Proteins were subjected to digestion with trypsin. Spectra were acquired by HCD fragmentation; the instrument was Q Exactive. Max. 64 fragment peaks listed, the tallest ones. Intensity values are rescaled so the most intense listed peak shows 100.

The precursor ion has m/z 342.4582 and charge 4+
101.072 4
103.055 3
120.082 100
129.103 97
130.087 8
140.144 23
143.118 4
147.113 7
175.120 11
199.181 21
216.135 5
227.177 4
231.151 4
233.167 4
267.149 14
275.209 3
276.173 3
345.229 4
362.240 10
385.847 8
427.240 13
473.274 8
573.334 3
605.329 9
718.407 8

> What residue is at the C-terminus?
Lysine (K).

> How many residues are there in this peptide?
It has 11 residues.

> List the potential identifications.
LIKFFIDQSKK (confidence 0.99)

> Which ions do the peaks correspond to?
immonium Q (101.072) | immonium F (120.082) | y1-H2O+ (129.103) | y1-NH3+ (130.087) | y1+ (147.113) | a2+ (199.181) | int SK (216.135) | b2+ (227.177) | y2+ (275.209) | int KF (276.173) | y3+ (362.240) | y4-NH3+ (473.274) | y5+ (605.329) | y6+ (718.407)